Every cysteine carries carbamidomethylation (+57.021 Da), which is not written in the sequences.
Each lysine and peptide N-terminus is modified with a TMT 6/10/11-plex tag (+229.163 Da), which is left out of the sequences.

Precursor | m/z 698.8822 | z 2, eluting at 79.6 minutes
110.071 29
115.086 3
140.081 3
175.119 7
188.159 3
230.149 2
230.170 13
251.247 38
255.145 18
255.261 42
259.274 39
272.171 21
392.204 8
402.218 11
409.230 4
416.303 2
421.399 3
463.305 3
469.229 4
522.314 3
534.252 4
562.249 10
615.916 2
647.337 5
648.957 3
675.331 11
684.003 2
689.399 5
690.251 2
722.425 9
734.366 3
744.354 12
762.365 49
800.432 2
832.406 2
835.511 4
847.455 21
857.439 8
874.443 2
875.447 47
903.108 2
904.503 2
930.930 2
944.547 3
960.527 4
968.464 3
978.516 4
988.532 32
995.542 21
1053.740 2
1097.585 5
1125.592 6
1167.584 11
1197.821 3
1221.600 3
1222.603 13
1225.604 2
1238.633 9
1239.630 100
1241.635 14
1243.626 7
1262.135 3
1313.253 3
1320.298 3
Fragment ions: 175.119 [y1], 272.171 [y2], 409.230 [y3], 522.314 [y4], 722.425 [y6], 835.511 [y7], 995.542 [y8], 402.218 [b2], 562.249 [b3], 675.331 [b4], 762.365 [b5], 875.447 [b6], 988.532 [b7], 1125.592 [b8], 255.145 [y2-NH3], 392.204 [y3-NH3], 978.516 [y8-NH3], 744.354 [b5-H2O], 857.439 [b6-H2O], 534.252 [a3], 647.337 [a4], 734.366 [a5], 847.455 [a6], 110.071 [Imm-H], 230.170 [cleaved tag]
Proposed peptide: GDCISIIHPR (confidence 99%)
Modified residues: only the fixed ones; Chemical formula: C57[13C]4H102N17[15N]O17S; Bonds covered: 8 of 9; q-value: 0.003; Source protein: Putative C1q domain containing protein MgC1q8 (MgC1q8, F0V445); Precursor neutral mass: 1395.750 Da; Residues whose order the peaks leave open: G1-D2

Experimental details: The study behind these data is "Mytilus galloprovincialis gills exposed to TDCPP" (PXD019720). The sample was taken from Mytilus galloprovincialis. Recorded for this sample: run type: fraction series; material: gills; mixed conditions: control, solvent control (acetone) and TDCPP 10 µg/L at 7 and 28 days; extract: high pH reversed-phase peptide fraction; fraction: fraction 7. Enzyme: trypsin. Acquired on LTQ Orbitrap Elite.